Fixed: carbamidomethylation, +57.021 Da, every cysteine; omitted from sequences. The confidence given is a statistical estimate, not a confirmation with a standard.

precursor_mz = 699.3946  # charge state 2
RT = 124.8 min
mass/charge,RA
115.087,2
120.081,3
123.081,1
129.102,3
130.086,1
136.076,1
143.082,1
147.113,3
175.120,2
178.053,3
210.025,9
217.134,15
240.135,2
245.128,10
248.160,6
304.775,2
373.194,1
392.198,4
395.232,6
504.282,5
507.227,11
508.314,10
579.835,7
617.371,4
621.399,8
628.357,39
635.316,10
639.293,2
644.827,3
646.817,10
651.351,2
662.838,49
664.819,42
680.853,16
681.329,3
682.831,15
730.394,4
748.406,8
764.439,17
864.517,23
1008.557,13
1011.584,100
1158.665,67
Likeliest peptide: AAPFFDKLLFTK [99%]
Monoisotopic mass: 1396.7755 Da
Precursor mass error: -0.6 ppm
Intensity explained: 63%
Cleavages seen: 9 of 11
Protein's organism: Chlamydomonas reinhardtii
Precursor neutral mass: 1396.775 Da
Order not fixed by the main ion series: D6-K7
Interpreted peaks: a2 115.09 | immonium F 120.08 | y1-H2O 129.10 | y1-NH3 130.09 | b2 143.08 | y1 147.11 | PF-CO internal 217.13 | b3 240.14 | PF internal 245.13 | y2 248.16 | PFF internal 392.20 | y3 395.23 | FDKL internal 504.28 | PFFD internal 507.23 | y4 508.31 | y9(2+) 579.84 | y5 621.40 | y10(2+) 628.36 | PFFDK internal 635.32 | PFFDKL internal 748.41 | y7 864.52 | y8 1011.58 | y9 1158.67

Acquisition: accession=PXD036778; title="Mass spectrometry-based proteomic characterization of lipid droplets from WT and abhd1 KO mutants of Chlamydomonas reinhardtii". Sample source (organism): Chlamydomonas reinhardtii. Lipid droplets were isolated from nitrogen-starved Chlamydomonas reinhardtii wild type and two abhd1 insertional knockout mutants. Label-free proteomics compares the LD protein composition between the mutants and wild type, with three replicates each. Experimental condition: material: isolated lipid droplets; treatment: nitrogen starvation; genotype: wild type. Digested with trypsin. Acquired on Q Exactive HF.